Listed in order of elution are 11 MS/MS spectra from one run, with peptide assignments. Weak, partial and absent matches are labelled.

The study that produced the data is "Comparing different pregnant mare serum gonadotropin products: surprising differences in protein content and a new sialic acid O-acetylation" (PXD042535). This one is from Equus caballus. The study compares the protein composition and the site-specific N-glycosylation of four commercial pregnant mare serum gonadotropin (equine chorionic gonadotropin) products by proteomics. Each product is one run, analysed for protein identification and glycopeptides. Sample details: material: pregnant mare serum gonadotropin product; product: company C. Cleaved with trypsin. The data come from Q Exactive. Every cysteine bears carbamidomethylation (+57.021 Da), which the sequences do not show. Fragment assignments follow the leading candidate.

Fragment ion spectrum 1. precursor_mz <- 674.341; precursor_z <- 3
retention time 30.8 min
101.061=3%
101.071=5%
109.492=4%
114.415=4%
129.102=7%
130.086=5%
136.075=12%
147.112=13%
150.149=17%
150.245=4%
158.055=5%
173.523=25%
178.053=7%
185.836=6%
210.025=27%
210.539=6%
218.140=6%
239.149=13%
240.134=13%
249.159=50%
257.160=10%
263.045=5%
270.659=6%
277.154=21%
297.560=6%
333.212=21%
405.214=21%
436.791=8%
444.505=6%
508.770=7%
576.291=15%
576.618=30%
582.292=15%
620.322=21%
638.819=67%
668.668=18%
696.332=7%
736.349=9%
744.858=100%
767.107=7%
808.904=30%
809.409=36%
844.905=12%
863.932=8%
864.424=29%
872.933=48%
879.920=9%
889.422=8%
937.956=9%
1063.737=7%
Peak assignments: {"y1": 147.112, "y3": 333.212, "y11++": 638.819, "y12++": 696.332, "y13++": 744.858, "y14++": 808.904, "y15++": 872.933, "y15+++": 582.292, "b2": 277.154, "b3": 405.214, "b14++": 844.905, "b16++": 937.956, "y1-H2O": 129.102, "y1-NH3": 130.086, "y13-NH3++": 736.349, "y15-H2O++": 863.932, "y15-NH3++": 864.424, "a2": 249.159, "parent-NH3+++": 668.668, "QK internal": 257.160, "imm Q": 101.071, "imm Y": 136.075, "y14++ isotope": 809.409}
Leading candidate: YIQKPDNRPCSITDSVK, probable, 90%

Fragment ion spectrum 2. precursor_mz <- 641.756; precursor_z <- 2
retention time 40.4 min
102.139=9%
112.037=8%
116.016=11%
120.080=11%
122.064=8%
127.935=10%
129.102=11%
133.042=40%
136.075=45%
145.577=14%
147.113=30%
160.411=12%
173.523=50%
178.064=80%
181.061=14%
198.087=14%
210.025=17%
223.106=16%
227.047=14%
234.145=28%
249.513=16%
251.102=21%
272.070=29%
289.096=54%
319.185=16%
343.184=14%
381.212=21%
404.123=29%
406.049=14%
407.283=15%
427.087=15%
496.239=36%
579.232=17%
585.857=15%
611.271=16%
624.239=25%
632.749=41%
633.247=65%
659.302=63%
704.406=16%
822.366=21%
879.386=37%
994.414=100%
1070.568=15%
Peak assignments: {"y1": 147.113, "y2": 234.145, "y3": 381.212, "y4": 496.239, "y5": 659.302, "y6": 822.366, "y7": 879.386, "y8": 994.414, "b2": 289.096, "b3": 404.123, "y1-H2O": 129.102, "b2-NH3": 272.070, "a1": 133.042, "parent-H2O++": 632.749, "parent-NH3++": 633.247, "imm F": 120.080, "imm Y": 136.075}
Leading candidate: CQDGYYDFSK, secure, 99%

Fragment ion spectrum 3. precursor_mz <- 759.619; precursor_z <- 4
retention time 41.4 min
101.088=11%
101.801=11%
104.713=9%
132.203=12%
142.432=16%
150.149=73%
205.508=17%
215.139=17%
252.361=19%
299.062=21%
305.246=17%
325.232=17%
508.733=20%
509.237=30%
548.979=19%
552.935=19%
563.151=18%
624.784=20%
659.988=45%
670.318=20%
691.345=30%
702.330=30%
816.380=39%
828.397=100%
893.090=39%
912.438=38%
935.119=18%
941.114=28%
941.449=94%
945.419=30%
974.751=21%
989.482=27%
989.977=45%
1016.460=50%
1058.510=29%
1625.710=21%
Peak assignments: {"y8": 816.380, "y9": 945.419, "y10": 1016.460, "y10++": 508.733, "y16++": 828.397, "y19++": 989.482, "y19+++": 659.988, "y26+++": 893.090, "y28+++": 941.114, "b2": 215.139, "b11": 1058.510, "b10-NH3": 912.438, "y19++ isotope": 989.977}
Leading candidate: LTSGPSSGNKEPPQPDLNTVAEGETSHASK, uncertain, 60%

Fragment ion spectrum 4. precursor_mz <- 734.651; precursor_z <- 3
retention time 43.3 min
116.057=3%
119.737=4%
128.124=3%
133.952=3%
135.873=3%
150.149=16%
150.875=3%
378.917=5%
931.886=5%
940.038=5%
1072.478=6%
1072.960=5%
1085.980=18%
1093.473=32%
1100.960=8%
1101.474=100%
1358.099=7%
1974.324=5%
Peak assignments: {"y18++": 1072.960, "b10": 1101.474}
Leading candidate: GLM(ox)EEDAEPIFEDVMMSSR, uncertain, 50%

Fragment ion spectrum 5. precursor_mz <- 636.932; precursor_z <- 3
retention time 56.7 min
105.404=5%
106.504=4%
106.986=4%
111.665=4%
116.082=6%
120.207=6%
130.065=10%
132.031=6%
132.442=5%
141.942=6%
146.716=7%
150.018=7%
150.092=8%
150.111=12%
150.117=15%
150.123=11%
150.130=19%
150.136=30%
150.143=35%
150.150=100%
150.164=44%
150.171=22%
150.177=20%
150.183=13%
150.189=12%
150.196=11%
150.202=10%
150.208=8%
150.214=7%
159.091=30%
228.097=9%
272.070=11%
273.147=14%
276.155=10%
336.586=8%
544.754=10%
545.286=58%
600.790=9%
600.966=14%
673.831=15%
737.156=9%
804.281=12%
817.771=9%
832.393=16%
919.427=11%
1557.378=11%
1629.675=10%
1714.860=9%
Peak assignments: {"y4": 545.286, "y4++": 273.147, "y7": 832.393, "y8": 919.427, "b7": 804.281, "b2-H2O": 272.070, "imm W": 159.091}
Leading candidate: ECQDDGVWSGTEPICR, probable, 90%

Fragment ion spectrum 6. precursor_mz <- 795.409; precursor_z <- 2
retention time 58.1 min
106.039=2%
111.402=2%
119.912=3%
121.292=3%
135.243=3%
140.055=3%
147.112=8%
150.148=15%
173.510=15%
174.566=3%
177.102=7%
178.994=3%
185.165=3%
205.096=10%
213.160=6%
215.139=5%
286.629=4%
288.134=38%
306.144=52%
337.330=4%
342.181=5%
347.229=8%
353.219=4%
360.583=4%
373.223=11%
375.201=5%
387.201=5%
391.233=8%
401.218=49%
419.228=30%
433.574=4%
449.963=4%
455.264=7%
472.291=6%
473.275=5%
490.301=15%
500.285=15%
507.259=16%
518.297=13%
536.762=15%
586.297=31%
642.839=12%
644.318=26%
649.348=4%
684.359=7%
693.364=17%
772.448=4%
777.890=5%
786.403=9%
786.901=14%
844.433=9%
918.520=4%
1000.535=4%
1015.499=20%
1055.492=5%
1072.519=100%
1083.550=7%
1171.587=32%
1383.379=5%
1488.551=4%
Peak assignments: {"y1": 147.112, "y3": 347.229, "y4": 507.259, "y5": 644.318, "y7": 844.433, "y9": 1015.499, "y10": 1072.519, "y10++": 536.762, "y11": 1171.587, "y11++": 586.297, "y12++": 642.839, "y13++": 693.364, "b2": 205.096, "b3": 306.144, "b4": 419.228, "b5": 518.297, "b11": 1083.550, "y10-NH3": 1055.492, "y13-H2O++": 684.359, "b3-H2O": 288.134, "b4-H2O": 401.218, "b5-H2O": 500.285, "a2": 177.102, "a4": 391.233, "a5": 490.301, "parent-H2O++": 786.403, "parent-NH3++": 786.901, "LV-CO internal": 185.165, "LV internal": 213.160, "TL internal": 215.139}
Leading candidate: GFTLVGGNSIHCTVK, secure, 99%

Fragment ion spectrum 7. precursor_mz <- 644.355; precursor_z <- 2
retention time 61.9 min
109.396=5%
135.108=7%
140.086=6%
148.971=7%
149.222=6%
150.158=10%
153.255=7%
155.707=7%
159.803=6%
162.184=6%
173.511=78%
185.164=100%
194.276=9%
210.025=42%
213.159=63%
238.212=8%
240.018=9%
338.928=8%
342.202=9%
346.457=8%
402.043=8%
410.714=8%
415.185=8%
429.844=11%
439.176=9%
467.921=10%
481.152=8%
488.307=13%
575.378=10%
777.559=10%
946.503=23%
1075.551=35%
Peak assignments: {"y4": 488.307, "y8": 946.503, "y9": 1075.551, "b2": 213.159, "b3": 342.202, "a2": 185.164}
Leading candidate: VIESEEIIEVK, probable, 90%

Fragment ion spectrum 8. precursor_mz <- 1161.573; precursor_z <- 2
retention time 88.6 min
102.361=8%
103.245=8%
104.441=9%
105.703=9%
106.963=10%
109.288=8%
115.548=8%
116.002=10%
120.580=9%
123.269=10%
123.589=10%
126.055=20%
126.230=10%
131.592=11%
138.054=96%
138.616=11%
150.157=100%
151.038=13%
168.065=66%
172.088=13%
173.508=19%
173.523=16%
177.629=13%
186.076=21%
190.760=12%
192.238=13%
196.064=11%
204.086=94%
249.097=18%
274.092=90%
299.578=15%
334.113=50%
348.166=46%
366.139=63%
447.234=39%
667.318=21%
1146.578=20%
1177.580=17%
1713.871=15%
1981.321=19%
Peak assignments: {"b2": 249.097, "b3": 348.166, "b4": 447.234, "b6": 667.318, "b10": 1177.580}
Leading candidate: (pyro)-QHVVYGPWNLPQSGYSHLTR, probable, 90%

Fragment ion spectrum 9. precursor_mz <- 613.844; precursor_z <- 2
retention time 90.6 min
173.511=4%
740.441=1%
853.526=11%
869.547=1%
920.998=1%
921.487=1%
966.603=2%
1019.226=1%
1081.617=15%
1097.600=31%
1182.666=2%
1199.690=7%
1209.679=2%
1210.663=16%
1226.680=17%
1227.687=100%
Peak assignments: {"y8": 869.547, "y9": 966.603, "parent": 1226.680}
Leading candidate: EMPLQTLIPGK, uncertain, 60%

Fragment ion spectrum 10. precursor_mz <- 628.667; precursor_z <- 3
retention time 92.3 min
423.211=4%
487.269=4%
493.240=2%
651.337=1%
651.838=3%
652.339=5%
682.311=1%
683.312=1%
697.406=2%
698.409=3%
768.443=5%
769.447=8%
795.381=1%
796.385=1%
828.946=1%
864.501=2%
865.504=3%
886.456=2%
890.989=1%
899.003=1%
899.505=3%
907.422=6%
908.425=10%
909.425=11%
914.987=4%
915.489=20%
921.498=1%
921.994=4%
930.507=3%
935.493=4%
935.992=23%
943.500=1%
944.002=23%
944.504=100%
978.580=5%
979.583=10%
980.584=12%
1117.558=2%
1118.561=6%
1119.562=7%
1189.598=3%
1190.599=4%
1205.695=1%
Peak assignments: {"y6": 795.381, "y11++": 651.337, "b9": 864.501}
Leading candidate: VMPAALPAIPQPVCTYR, uncertain, 60%

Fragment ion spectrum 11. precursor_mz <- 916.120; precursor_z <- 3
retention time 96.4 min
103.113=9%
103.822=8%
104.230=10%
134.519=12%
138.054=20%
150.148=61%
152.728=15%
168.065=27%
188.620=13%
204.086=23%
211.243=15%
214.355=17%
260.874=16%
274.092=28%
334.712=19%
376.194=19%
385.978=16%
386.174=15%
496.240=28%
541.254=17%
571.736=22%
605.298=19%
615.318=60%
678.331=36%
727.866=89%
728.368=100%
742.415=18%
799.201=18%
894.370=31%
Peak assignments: {"y3": 376.194, "y5": 605.298, "y7": 894.370, "b7": 742.415}
Leading candidate: LPSPSLFGNDVNNVLLTAECQTSNR, uncertain, 60%